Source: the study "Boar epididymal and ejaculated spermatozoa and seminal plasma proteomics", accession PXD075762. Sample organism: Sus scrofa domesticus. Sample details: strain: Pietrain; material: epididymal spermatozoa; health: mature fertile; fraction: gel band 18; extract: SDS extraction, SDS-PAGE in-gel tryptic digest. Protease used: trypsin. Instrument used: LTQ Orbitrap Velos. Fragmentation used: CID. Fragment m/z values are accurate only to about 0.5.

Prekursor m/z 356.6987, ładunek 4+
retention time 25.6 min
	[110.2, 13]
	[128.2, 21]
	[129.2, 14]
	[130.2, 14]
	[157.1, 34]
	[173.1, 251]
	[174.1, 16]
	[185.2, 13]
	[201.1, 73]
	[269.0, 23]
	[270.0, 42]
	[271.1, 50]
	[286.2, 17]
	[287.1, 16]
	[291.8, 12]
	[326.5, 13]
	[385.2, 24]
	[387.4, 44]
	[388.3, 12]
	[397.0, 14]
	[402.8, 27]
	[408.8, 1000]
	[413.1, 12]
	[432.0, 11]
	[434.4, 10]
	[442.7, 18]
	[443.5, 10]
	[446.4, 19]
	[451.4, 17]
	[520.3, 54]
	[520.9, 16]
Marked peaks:
387.4,y6(2+)
520.3,y8(2+) +HE
408.8,y10(3+) +AI
201.1,b2 +SI
385.2,b4 +AI
173.1,a2
Match: SIAIHEPQC[Carbamidomethyl]LKK (prob. 95%)
Calculated mass: 1422.7653 Da; Precursor mass error: +0.3 ppm; Share of listed intensity explained: 76%; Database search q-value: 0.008; Observed mass: 1422.766 Da; Order taken from the database: S1-I2, A3-I4, H5-E6, P7-K12